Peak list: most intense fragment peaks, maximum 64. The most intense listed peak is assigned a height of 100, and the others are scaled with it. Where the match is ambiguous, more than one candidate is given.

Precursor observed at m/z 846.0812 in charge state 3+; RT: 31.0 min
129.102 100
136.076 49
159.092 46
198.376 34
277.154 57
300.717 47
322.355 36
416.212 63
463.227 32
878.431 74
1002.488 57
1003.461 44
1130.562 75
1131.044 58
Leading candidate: IYAWWQEKDYFKPEVHPDGK 60%
Observed mass: 2535.222 Da
Peak annotations:
* 129.102 = y1-H2O
* 1130.562 = y18 2+
* 878.431 = y8
* 416.212 = y4
* 277.154 = b2
* 136.076 = imm(Y)
* 159.092 = imm(W)
* 463.227 = int(PEVH)

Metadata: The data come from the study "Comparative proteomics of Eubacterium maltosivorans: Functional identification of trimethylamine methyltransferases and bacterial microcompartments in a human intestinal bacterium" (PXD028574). Organism(s): Eubacterium maltosivorans. The sample: material: cells; medium: basal medium with 2.5 g/L peptone and 2.5 g/L yeast extract; treatment: carnitine; dose: 20 mM; time: late exponential phase. Digestion enzyme: trypsin. Data were collected with HCD fragmentation on Orbitrap Exploris 480.